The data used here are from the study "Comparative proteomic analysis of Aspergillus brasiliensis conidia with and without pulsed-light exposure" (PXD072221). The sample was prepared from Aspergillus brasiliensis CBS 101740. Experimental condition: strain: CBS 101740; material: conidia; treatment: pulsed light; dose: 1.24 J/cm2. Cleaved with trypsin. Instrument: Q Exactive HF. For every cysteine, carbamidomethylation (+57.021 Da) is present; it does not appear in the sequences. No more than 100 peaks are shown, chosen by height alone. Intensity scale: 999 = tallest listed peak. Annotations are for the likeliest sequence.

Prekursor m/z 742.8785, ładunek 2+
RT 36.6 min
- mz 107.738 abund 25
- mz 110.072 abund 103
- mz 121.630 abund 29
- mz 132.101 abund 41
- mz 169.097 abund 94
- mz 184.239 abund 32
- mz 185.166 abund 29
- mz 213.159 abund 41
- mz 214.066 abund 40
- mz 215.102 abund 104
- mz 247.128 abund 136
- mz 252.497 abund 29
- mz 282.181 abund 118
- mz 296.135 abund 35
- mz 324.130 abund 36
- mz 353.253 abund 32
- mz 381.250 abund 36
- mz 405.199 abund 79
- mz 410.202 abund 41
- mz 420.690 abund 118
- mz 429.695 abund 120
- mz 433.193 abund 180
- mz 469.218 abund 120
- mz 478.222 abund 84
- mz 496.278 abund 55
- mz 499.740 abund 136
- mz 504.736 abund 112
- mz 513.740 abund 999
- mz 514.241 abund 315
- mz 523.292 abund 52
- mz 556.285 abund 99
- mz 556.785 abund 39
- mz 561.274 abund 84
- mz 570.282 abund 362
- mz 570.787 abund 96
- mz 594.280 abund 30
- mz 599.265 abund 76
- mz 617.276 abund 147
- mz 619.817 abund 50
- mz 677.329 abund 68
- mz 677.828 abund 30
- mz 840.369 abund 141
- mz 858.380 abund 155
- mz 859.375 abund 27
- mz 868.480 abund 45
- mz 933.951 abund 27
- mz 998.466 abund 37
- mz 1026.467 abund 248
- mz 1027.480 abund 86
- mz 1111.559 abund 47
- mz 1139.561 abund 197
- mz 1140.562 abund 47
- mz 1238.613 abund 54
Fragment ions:
m/z 110.072: H immonium
m/z 132.101: y1
m/z 169.097: int PA
m/z 185.166: int LV-CO
m/z 213.159: int LV
m/z 215.102: int VD
m/z 247.128: y2
m/z 282.181: int PAL
m/z 296.135: b3
m/z 381.250: int PALV
m/z 405.199: a4
m/z 410.202: int PGSPA
m/z 420.690: b9-H2O^2+
m/z 429.695: b9^2+
m/z 433.193: b4
m/z 469.218: b10-H2O^2+
m/z 478.222: b10^2+
m/z 496.278: int PALVD
m/z 504.736: b11-H2O^2+
m/z 513.740: b11^2+
m/z 514.241: b11^2+ 13C
m/z 561.274: b12-H2O^2+
m/z 570.282: b12^2+
m/z 570.787: b12^2+ 13C
m/z 599.265: b6-H2O
m/z 617.276: b6
m/z 619.817: b13^2+
m/z 677.329: b14^2+
m/z 677.828: b14^2+ 13C
m/z 840.369: b9-H2O
m/z 858.380: b9
m/z 868.480: y9
m/z 1026.467: b11
m/z 1111.559: a12
m/z 1139.561: b12
m/z 1140.562: b12 13C
m/z 1238.613: b13
Candidate sequences:
1) HSAHPSPGSPALVDL 0.99
Modified residues: none
Chemical formula: C65H101N19O21
Calculated monoisotopic mass: 1483.7419 Da
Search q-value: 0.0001
Precursor neutral mass: 1483.742 Da